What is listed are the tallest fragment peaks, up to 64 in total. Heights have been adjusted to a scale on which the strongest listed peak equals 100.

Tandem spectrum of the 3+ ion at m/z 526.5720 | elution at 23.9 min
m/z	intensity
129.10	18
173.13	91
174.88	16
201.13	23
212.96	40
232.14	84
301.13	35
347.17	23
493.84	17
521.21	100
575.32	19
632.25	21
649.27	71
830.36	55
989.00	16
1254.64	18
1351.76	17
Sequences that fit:
  TVYHAEEVQC(pam)DGR (confidence 0.99)
Modified residues: propionamide on C10 | Intensity explained: 76% | Cleavages seen: 6 of 12 | From protein: Cysteine and glycine-rich protein 2 (CSRP2, Q32LE9) | Position in protein: 16-28 | Taxon: Bos taurus | Measured neutral mass: 1576.694 Da
Peak annotations:
129.10	18	?
173.13	91	a2+
174.88	16	?
201.13	23	b2+
212.96	40	?
232.14	84	y2+
301.13	35	int YH
347.17	23	y3+
493.84	17	?
521.21	100	y4+
575.32	19	?
632.25	21	y5-NH3+
649.27	71	y5+
830.36	55	b7+
989.00	16	?
1254.64	18	?
1351.76	17	?

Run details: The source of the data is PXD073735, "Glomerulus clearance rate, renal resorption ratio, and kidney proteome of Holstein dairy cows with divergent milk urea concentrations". Organism(s): Bos taurus. Sample conditions: strain: German Holstein; material: kidney cortex and medulla; medium: total mixed ration, 15% crude protein. The peptides result from digestion with trypsin. Analysis was carried out on Q Exactive HF.